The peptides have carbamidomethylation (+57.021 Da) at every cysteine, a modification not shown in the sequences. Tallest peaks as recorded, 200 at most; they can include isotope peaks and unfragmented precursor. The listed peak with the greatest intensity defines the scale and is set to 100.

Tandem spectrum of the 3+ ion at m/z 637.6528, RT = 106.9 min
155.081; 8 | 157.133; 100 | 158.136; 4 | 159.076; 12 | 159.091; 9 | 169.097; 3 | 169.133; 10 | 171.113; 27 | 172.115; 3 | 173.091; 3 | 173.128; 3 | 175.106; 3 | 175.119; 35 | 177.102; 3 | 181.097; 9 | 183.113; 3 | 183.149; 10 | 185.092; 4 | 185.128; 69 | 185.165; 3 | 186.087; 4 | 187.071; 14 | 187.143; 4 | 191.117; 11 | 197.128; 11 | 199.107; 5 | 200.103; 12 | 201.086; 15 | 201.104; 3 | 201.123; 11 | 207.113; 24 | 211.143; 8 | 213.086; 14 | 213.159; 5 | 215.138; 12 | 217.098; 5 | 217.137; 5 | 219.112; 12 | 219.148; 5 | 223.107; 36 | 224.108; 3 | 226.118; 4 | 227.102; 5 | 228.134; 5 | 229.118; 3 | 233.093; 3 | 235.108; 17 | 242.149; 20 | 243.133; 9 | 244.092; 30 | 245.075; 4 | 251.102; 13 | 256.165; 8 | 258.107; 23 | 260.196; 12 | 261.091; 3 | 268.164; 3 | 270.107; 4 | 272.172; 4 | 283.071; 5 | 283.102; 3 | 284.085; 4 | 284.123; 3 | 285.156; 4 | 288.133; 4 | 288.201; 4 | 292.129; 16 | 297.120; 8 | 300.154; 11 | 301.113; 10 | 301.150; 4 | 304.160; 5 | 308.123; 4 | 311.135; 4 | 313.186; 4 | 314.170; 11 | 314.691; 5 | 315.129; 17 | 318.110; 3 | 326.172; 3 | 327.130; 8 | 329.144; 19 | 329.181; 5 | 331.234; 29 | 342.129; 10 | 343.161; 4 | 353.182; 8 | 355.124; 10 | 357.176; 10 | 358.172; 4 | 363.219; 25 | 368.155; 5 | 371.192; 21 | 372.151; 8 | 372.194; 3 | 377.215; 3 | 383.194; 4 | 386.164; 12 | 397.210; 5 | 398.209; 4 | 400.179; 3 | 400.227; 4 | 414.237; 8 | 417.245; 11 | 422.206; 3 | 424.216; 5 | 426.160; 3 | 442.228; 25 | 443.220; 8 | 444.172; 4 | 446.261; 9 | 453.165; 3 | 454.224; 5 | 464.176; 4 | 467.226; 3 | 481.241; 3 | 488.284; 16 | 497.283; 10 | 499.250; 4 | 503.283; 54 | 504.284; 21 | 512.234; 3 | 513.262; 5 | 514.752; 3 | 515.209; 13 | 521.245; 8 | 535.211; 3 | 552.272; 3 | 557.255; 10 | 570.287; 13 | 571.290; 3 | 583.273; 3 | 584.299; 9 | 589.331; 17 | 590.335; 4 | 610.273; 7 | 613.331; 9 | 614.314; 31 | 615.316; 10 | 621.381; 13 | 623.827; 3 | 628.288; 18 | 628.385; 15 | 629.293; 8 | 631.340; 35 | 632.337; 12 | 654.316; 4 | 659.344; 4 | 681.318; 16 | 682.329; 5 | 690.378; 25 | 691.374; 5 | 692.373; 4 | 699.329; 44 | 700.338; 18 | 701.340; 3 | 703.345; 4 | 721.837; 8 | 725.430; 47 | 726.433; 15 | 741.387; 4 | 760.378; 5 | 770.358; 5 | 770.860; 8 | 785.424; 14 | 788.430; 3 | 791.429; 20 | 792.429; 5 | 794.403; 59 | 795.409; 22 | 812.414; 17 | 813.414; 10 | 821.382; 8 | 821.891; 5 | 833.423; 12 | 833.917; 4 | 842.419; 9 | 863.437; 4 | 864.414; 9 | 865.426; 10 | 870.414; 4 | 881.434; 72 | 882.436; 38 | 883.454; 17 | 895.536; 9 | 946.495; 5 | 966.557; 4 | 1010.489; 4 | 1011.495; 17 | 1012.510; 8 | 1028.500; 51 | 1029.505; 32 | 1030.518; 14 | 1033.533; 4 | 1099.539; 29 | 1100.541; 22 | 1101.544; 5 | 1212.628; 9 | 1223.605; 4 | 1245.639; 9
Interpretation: ALADAGAELAFSYQGDALK
ID confidence: 0.99
Formula: C85H131N21O29; Monoisotopic mass: 1909.9422 Da; Mass error: -2.9 ppm; Matched intensity: 58%; Cleavages seen: 16 of 18; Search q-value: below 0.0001; Source protein: Enoyl-[acyl-carrier-protein] reductase [NADH] (fabI-2, Q5LRI6); Residues: 29-47; Species: Ruegeria pomeroyi; Neutral mass: 1909.937 Da
Peak labels: 260.196 [y2], 331.234 [y3], 446.261 [y4], 503.283 [y5], 631.340 [y6], 794.403 [y7], 881.434 [y8], 1028.500 [y9], 514.752 [y9²⁺], 1099.539 [y10], 1212.628 [y11], 185.128 [b2], 256.165 [b3], 371.192 [b4], 442.228 [b5], 499.250 [b6], 570.287 [b7], 699.329 [b8], 812.414 [b9], 883.454 [b10], 613.331 [y6-H2O], 614.314 [y6-NH3], 864.414 [y8-NH3], 1010.489 [y9-H2O], 353.182 [b4-H2O], 424.216 [b5-H2O], 481.241 [b6-H2O], 552.272 [b7-H2O], 681.318 [b8-H2O], 157.133 [a2], 414.237 [a5], 159.076 [internal-AD-CO], 173.091 [internal-AE-CO], 186.087 [internal-QG], 187.071 [internal-AD], 191.117 [internal-AF-CO], 200.103 [internal-AGA], 201.086 [internal-AE], 207.113 [internal-FS-CO], 215.138 [internal-EL-CO], 217.098 [internal-FS-H2O], 219.112 [internal-AF], 223.107 [internal-SY-CO], 233.093 [internal-SY-H2O], 235.108 [internal-FS], 243.133 [internal-EL], 244.092 [internal-DAG], 251.102 [internal-SY], 258.107 [internal-ADA], 292.129 [internal-YQ], 300.154 [internal-LAD], 301.113 [internal-QGD], 314.170 [internal-AEL], 315.129 [internal-ADAG], 329.144 [internal-AGAE], 357.176 [internal-GDAL], 372.151 [internal-QGDA], 464.176 [internal-YQGD], 158.136 [a2 13C], 201.104 [internal-AGA 13C], 224.108 [internal-SY-CO 13C], 372.194 [b4 13C], 504.284 [y5 13C], 571.290 [b7 13C], 615.316 [y6-NH3 13C], 700.338 [b8 13C], 701.340 [b8 13C2], 795.409 [y7 13C], 813.414 [b9 13C], 882.436 [y8 13C], 1029.505 [y9 13C], 1100.541 [y10 13C], 1101.544 [y10 13C2]

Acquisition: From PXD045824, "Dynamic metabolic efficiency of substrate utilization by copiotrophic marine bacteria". Species in the dataset: Alteromonas macleodii and Ruegeria pomeroyi DSS-3. The sample: strain: DSS-3; material: cells; medium: acetate. The proteins had been digested by trypsin. Instrument = Orbitrap Fusion.